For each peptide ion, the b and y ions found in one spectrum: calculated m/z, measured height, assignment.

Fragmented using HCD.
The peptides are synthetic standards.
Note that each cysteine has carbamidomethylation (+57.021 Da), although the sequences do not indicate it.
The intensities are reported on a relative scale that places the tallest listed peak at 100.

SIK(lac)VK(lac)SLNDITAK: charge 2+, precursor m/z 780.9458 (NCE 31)
  m/z 147.113 intensidad 32 (y1)
  m/z 201.123 intensidad 21 (b2)
  m/z 218.150 intensidad 26 (y2)
  m/z 319.198 intensidad 23 (y3)
  m/z 401.239 intensidad 100 (b3)
  m/z 432.282 intensidad 14 (y4)
  m/z 500.308 intensidad 40 (b4)
  m/z 507.795 intensidad 1 (b8^2)
  m/z 531.295 intensidad 10 (y9^2)
  m/z 547.309 intensidad 3 (y5)
  m/z 661.352 intensidad 23 (y6)
  m/z 672.374 intensidad 5 (b11^2)
  m/z 680.888 intensidad 17 (y11^2)
  m/z 700.424 intensidad 8 (b5)
  m/z 737.430 intensidad 1 (y12^2)
  m/z 774.436 intensidad 31 (y7)
  m/z 861.468 intensidad 62 (y8)
  m/z 1061.584 intensidad 92 (y9)
  m/z 1160.652 intensidad 59 (y10)
  m/z 1242.694 intensidad 2 (b10)
  m/z 1360.768 intensidad 26 (y11)

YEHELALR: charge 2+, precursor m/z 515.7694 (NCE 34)
  m/z 175.119 intensidad 22 (y1)
  m/z 288.203 intensidad 4 (y2)
  m/z 293.113 intensidad 5 (b2)
  m/z 359.240 intensidad 15 (y3)
  m/z 369.716 intensidad 100 (y6^2)
  m/z 372.172 intensidad 1 (b6^2)
  m/z 430.172 intensidad 14 (b3)
  m/z 434.238 intensidad 7 (y7^2)
  m/z 472.324 intensidad 46 (y4)
  m/z 559.215 intensidad 5 (b4)
  m/z 601.367 intensidad 72 (y5)
  m/z 672.299 intensidad 2 (b5)
  m/z 738.426 intensidad 52 (y6)
  m/z 743.336 intensidad 3 (b6)
  m/z 856.420 intensidad 1 (b7)
  m/z 867.468 intensidad 11 (y7)

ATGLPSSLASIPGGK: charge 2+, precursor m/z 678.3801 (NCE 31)
  m/z 147.113 intensidad 34 (y1)
  m/z 173.092 intensidad 67 (b2)
  m/z 204.134 intensidad 15 (y2)
  m/z 230.114 intensidad 55 (b3)
  m/z 261.156 intensidad 12 (y3)
  m/z 343.198 intensidad 24 (b4)
  m/z 358.208 intensidad 100 (y4)
  m/z 471.293 intensidad 14 (y5)
  m/z 507.285 intensidad 50 (y11^2)
  m/z 527.282 intensidad 5 (b6)
  m/z 558.325 intensidad 16 (y6)
  m/z 592.338 intensidad 1 (y13^2)
  m/z 614.314 intensidad 11 (b7)
  m/z 629.362 intensidad 19 (y7)
  m/z 727.398 intensidad 11 (b8)
  m/z 742.446 intensidad 7 (y8)
  m/z 798.436 intensidad 1 (b9)
  m/z 829.478 intensidad 16 (y9)
  m/z 1013.563 intensidad 81 (y11)
  m/z 1095.604 intensidad 2 (b12)
  m/z 1126.647 intensidad 2 (y12)

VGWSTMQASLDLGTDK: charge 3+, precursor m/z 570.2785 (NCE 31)
  m/z 147.113 intensidad 100 (y1)
  m/z 262.140 intensidad 18 (y2)
  m/z 343.176 intensidad 17 (b3)
  m/z 363.187 intensidad 6 (y3)
  m/z 381.206 intensidad 7 (y7^2)
  m/z 420.209 intensidad 28 (y4)
  m/z 430.208 intensidad 3 (b4)
  m/z 524.269 intensidad 2 (y10^2)
  m/z 531.256 intensidad 7 (b5)
  m/z 533.293 intensidad 25 (y5)
  m/z 648.320 intensidad 42 (y6)
  m/z 662.297 intensidad 7 (b6)
  m/z 761.404 intensidad 37 (y7)
  m/z 790.355 intensidad 3 (b7)
  m/z 848.436 intensidad 29 (y8)
  m/z 861.392 intensidad 5 (b8)
  m/z 919.473 intensidad 19 (y9)
  m/z 948.424 intensidad 1 (b9)
  m/z 1047.532 intensidad 1 (y10)
  m/z 1176.535 intensidad 3 (b11)

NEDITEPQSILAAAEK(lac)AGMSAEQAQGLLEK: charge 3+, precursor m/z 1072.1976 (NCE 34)
  m/z 147.113 intensidad 46 (y1)
  m/z 244.093 intensidad 47 (b2)
  m/z 276.155 intensidad 14 (y2)
  m/z 359.120 intensidad 55 (b3)
  m/z 389.239 intensidad 25 (y3)
  m/z 472.204 intensidad 15 (b4)
  m/z 559.345 intensidad 27 (y5)
  m/z 687.404 intensidad 12 (y6)
  m/z 702.294 intensidad 23 (b6)
  m/z 758.441 intensidad 16 (y7)
  m/z 881.438 intensidad 9 (y16^2)
  m/z 1015.542 intensidad 23 (y9)
  m/z 1021.491 intensidad 16 (b19^2)
  m/z 1086.579 intensidad 21 (y10)
  m/z 1127.521 intensidad 14 (b10)
  m/z 1173.611 intensidad 36 (y11)
  m/z 1240.606 intensidad 100 (b11)
  m/z 1264.595 intensidad 20 (b24^2)
  m/z 1328.624 intensidad 20 (b25^2)
  m/z 1361.673 intensidad 43 (y13)
  m/z 1432.710 intensidad 21 (y14)

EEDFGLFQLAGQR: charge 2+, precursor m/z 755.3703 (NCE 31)
  m/z 175.119 intensidad 45 (y1)
  m/z 259.092 intensidad 11 (b2)
  m/z 303.178 intensidad 2 (y2)
  m/z 360.199 intensidad 56 (y3)
  m/z 374.119 intensidad 13 (b3)
  m/z 431.236 intensidad 40 (y4)
  m/z 544.320 intensidad 31 (y5)
  m/z 672.379 intensidad 62 (y6)
  m/z 691.293 intensidad 2 (b6)
  m/z 819.447 intensidad 100 (y7)
  m/z 838.362 intensidad 2 (b7)
  m/z 932.531 intensidad 33 (y8)
  m/z 989.553 intensidad 68 (y9)
  m/z 1136.621 intensidad 15 (y10)
  m/z 1251.648 intensidad 21 (y11)

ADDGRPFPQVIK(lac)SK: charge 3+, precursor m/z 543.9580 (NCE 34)
  m/z 147.113 intensidad 17 (y1)
  m/z 187.071 intensidad 51 (b2)
  m/z 234.145 intensidad 51 (y2)
  m/z 274.176 intensidad 5 (y4^2)
  m/z 302.098 intensidad 6 (b3)
  m/z 306.640 intensidad 4 (b6^2)
  m/z 380.175 intensidad 12 (b7^2)
  m/z 428.701 intensidad 14 (b8^2)
  m/z 434.261 intensidad 100 (y3)
  m/z 436.266 intensidad 36 (y7^2)
  m/z 492.730 intensidad 11 (b9^2)
  m/z 515.221 intensidad 20 (b5)
  m/z 547.345 intensidad 95 (y4)
  m/z 612.274 intensidad 8 (b6)
  m/z 636.377 intensidad 3 (y10^2)
  m/z 646.413 intensidad 76 (y5)
  m/z 664.888 intensidad 47 (y11^2)
  m/z 722.401 intensidad 84 (y12^2)
  m/z 759.342 intensidad 99 (b7)
  m/z 774.472 intensidad 22 (y6)
  m/z 779.915 intensidad 51 (y13^2)
  m/z 856.395 intensidad 2 (b8)
  m/z 871.525 intensidad 26 (y7)
  m/z 984.453 intensidad 34 (b9)
  m/z 1018.593 intensidad 2 (y8)
  m/z 1083.522 intensidad 5 (b10)
  m/z 1115.646 intensidad 10 (y9)

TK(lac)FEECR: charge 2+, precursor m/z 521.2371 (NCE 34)
  m/z 175.119 intensidad 100 (y1)
  m/z 302.171 intensidad 31 (b2)
  m/z 449.239 intensidad 4 (b3)
  m/z 867.355 intensidad 8 (b6)